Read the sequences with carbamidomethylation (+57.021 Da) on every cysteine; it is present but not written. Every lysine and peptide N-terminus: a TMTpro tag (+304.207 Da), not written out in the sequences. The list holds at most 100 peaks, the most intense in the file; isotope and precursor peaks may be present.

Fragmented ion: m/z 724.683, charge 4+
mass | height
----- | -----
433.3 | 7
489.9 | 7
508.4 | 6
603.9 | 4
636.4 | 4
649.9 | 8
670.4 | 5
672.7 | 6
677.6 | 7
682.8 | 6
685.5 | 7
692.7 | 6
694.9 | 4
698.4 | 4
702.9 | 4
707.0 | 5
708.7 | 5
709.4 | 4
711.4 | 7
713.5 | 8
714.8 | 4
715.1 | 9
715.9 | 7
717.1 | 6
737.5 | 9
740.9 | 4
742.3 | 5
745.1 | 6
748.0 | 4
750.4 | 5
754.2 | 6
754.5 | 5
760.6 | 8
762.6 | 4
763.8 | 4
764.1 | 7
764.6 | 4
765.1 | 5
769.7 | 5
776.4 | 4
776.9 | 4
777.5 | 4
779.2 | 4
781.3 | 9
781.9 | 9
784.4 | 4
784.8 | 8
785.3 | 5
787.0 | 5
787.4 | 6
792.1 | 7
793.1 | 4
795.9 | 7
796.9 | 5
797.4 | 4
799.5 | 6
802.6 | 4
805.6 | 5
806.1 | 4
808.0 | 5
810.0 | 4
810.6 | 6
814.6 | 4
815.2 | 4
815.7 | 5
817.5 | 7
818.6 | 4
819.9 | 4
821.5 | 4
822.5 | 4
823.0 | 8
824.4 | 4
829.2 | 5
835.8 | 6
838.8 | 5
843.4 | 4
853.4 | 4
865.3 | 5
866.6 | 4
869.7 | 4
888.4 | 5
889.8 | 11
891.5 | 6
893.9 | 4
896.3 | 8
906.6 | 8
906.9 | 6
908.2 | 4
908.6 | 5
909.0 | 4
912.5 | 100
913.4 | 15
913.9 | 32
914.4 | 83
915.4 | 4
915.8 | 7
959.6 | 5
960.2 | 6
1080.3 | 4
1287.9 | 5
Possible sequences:
#1 KQINNYVEKETQGK | good
Formula: C104[13C]28H219N25[15N]8O37
Calculated monoisotopic mass: 2894.6972 Da
Explained intensity: 3%
Cleavages seen: 2 of 13
Order not fixed by the main ion series: K1-T11, G13-K14
Fragment matches:
- y_2 +GK, 508.4
- y_3 +Q, 636.4
- y_4 or b_1, 737.5

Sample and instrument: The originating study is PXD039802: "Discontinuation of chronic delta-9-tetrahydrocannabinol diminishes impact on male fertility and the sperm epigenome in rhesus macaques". Sampled organism(s): Macaca mulatta. Conditions of this sample: run type: fraction series; material: seminal fluid; mixed conditions: pre-THC, moderate THC, heavy THC and post-discontinuation samples plus pooled reference. Peptides were generated by digestion with trypsin. Measurements were performed with Orbitrap Fusion as the instrument. Fragments were measured at unit resolution, so match them within 0.5 m/z.